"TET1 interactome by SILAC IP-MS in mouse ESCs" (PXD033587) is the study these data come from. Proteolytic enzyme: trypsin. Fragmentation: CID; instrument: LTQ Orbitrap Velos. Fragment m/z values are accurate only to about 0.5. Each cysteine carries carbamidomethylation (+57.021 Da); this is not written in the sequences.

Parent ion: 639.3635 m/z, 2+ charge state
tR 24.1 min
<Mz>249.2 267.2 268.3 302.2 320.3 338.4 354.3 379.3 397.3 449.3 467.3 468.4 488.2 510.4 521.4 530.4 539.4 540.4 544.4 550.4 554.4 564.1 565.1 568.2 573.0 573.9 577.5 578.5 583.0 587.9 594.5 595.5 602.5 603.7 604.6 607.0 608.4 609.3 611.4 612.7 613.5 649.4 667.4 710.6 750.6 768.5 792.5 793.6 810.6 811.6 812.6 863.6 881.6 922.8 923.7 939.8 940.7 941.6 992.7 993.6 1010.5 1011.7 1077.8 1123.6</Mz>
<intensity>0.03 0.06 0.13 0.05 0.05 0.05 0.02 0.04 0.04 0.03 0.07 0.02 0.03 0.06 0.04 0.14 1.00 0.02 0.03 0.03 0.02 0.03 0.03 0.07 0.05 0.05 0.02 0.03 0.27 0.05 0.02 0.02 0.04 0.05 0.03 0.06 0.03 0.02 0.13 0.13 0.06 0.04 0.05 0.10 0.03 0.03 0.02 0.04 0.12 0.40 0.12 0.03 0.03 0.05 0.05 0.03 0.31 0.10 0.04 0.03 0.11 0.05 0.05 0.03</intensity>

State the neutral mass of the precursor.
The neutral mass is 1276.712 Da, from (m/z − 1.00728) × 2.

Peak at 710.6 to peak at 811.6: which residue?
The two peaks differ by 101.0; this matches threonine (T), residue mass 101.0.

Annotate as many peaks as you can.
| m/z | ion |
|---|---|
| 268.3 | y2 +LK(+8) |
| 397.3 | y3 +E |
| 510.4 | y4 +I |
| 611.4 | y5 +T |
| 710.6 | y6 +V |
| 811.6 | y7 +T |
| 940.7 | y8 +E |
| 539.4 | y9²⁺ +H |
| 583.0 | y10²⁺ +S |
| 338.4 | b3 +LSH |
| 467.3 | b4 +E |
| 568.2 | b5 +T |
| 667.4 | b6 +V |
| 768.5 | b7 +T |
| 881.6 | b8 +I |
| 1010.5 | b9 +E |
| 1123.6 | b10 +L |
| 379.3 | y3-H2O |
| 793.6 | y7-H2O |
| 923.7 | y8-NH3 |
| 530.4 | y9-H2O²⁺ |
| 449.3 | b4-H2O |
| 550.4 | b5-H2O |
| 649.4 | b6-H2O |
| 863.6 | b8-H2O |
| 468.4 | b4 13C |
| 812.6 | y7 13C |
| 941.6 | y8 13C |
| 1011.7 | b9 13C |

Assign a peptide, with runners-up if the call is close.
{"LSHETVTIELK(+8)": "very high, 99%"}

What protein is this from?
Small nuclear ribonucleoprotein Sm D1 (Snrpd1, P62315), residues 10 to 20.